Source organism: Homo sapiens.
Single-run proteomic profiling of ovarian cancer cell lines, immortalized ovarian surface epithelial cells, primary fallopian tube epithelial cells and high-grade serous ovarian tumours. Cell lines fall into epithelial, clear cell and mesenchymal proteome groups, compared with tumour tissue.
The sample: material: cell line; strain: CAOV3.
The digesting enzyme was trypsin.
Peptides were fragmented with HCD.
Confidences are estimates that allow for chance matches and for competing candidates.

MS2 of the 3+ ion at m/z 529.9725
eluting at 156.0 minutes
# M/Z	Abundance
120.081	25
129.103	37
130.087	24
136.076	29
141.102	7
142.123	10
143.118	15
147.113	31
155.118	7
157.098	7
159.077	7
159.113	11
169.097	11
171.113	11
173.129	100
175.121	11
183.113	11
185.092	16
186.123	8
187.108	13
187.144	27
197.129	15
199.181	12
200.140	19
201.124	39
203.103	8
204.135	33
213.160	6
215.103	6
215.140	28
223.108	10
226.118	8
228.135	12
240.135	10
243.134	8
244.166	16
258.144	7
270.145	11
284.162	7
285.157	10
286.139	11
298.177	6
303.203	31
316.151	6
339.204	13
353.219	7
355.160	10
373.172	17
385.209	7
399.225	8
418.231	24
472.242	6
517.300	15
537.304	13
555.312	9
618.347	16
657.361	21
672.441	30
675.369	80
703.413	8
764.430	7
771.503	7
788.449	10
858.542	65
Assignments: y1-H2O at 129.103, y1-NH3 at 130.087, y1 at 147.113, y2-H2O at 186.123, y2-NH3 at 187.108, a2 at 187.144, b2-H2O at 197.129, y2 at 204.135, b2 at 215.140, int(TVG-H2O) at 240.135, int(TVG) at 258.144, int(GLN) at 285.157, b3-H2O at 298.177, y3 at 303.203, int(TVD) at 316.151, int(GTVD) at 373.172, b4-H2O at 399.225, y4 at 418.231, y5 at 517.300, b6-H2O at 555.312, y6 at 618.347, y7-H2O at 657.361, y7 at 675.369, y8 at 788.449
First choice: ITTTVGLNIGTVDVGK [0.99]
PTMs: none
Chemical formula: C69H122N18O24
Monoisotopic mass: 1586.8879 Da
Precursor mass error: +4.9 ppm
Species: Homo sapiens
Order taken from the database: I1-T2, T3-N8